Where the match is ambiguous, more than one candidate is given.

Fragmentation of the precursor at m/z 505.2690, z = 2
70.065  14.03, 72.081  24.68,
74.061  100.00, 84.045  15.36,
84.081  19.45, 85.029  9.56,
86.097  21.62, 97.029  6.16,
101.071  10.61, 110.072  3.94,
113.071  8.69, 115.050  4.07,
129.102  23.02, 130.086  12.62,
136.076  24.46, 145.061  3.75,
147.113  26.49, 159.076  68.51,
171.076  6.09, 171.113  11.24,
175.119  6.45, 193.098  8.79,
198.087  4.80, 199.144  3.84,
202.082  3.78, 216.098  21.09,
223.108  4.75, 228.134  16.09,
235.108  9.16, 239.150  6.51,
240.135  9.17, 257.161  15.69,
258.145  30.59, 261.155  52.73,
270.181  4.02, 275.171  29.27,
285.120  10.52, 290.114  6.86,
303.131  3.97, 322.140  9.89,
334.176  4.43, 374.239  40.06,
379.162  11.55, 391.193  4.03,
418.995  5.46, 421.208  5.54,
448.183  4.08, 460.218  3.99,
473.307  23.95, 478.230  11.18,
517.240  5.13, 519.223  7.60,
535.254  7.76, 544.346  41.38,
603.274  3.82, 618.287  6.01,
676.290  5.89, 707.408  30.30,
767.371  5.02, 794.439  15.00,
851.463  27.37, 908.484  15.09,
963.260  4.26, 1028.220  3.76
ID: TGGSYAVVQK
Conf.: firm, 99%
Also possible: none in contention
Modified residues: none
Matched intensity: 77%
Bonds covered: 9 of 9
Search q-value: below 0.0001
Neutral mass: 1008.523 Da
Order not fixed by the main ion series: none
Fragment ions: imm. V 72.081; a1 74.061; imm. Q-NH3 84.045; imm. K-NH3 84.081; imm. Q 101.071; GG internal 115.050; y1-H2O 129.102; y1-NH3 130.086; imm. Y 136.076; GS internal 145.061; y1 147.113; b2 159.076; AV internal 171.113; b3-H2O 198.087; VV internal 199.144; GGS internal 202.082; b3 216.098; VQ internal 228.134; YA internal 235.108; y2-H2O 257.161; y2-NH3 258.145; AVV internal 270.181; y2 275.171; b4-H2O 285.120; b4 303.131; SYA internal 322.140; YAV internal 334.176; y3 374.239; GSYA internal 379.162; SYAV internal 421.208; b5-H2O 448.183; y4 473.307; b6-H2O 519.223; y5 544.346; b7-H2O 618.287; y6 707.408; y7 794.439; y8 851.463; y9 908.484

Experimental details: Species sampled: Schistosoma mansoni. Experimental condition: material: esophageal fragment; time: adult, 45 days after mouse infection. Protein cleavage by trypsin.